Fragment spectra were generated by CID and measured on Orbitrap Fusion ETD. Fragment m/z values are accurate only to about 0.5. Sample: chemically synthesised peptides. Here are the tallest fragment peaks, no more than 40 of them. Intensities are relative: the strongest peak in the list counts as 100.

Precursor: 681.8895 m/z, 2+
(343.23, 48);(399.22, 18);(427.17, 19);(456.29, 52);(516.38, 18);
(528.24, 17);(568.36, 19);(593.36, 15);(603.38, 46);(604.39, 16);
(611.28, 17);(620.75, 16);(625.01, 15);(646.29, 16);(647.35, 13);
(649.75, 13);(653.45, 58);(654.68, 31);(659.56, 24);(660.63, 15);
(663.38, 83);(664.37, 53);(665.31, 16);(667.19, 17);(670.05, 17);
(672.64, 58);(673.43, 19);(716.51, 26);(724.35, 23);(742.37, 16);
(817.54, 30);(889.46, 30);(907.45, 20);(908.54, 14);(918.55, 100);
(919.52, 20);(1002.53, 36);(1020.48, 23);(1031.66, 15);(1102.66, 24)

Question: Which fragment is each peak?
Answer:
mz,ion
343.23,y3
456.29,y4
603.38,y5
716.51,y6
817.54,y7
918.55,y8
1031.66,y9
516.38,y9²⁺
1102.66,y10
907.45,b8
1020.48,b9
427.17,b4-H2O
528.24,b5-H2O
742.37,b7-H2O
889.46,b8-H2O
1002.53,b9-H2O
672.64,p-H2O²⁺
604.39,y5 M+1
908.54,b8 M+1
919.52,y8 M+1

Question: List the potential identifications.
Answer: EMAITTLFLPVK (confident, 99%)